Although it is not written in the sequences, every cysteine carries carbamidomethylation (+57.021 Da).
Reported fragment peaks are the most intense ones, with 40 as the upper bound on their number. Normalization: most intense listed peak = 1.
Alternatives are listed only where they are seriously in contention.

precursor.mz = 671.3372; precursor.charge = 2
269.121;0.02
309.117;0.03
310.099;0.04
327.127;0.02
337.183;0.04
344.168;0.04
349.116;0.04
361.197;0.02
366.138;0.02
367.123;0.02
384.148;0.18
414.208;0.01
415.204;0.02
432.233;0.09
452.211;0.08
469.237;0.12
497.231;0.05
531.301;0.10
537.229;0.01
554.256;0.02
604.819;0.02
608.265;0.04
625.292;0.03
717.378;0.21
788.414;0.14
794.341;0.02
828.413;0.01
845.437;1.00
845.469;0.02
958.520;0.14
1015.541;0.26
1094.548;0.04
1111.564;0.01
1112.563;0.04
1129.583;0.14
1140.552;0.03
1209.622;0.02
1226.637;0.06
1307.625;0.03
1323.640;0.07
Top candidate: DPNGIGAWVAWR (almost certain, 99%)
Modifications: none | Chemical formula: C62H88N18O16 | Error: -2.0 ppm | Explained intensity: 88% | Bonds covered: 10 of 11 | Observed mass: 1340.660 Da | Order not fixed by the main ion series: W11-R12
Labelled peaks:
269.121 → internal PNG
309.117 → b(3)-H2O
310.099 → b(3)-NH3
327.127 → b(3)
344.168 → y(2)-NH3
361.197 → y(2)
366.138 → b(4)-H2O
367.123 → b(4)-NH3
384.148 → b(4)
414.208 → internal GAWV
415.204 → y(3)-NH3
432.233 → y(3)
469.237 → a(5)
497.231 → b(5)
531.301 → y(4)
537.229 → b(6)-NH3
554.256 → b(6)
608.265 → b(7)-NH3
625.292 → b(7)
717.378 → y(5)
788.414 → y(6)
794.341 → b(8)-NH3
828.413 → y(7)-NH3
845.437 → y(7)
958.520 → y(8)
1015.541 → y(9)
1112.563 → y(10)-NH3
1129.583 → y(10)
1226.637 → y(11)

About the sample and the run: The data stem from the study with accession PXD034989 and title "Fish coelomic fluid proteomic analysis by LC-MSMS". The enzyme used for digestion was trypsin. Instrument of acquisition: timsTOF Pro.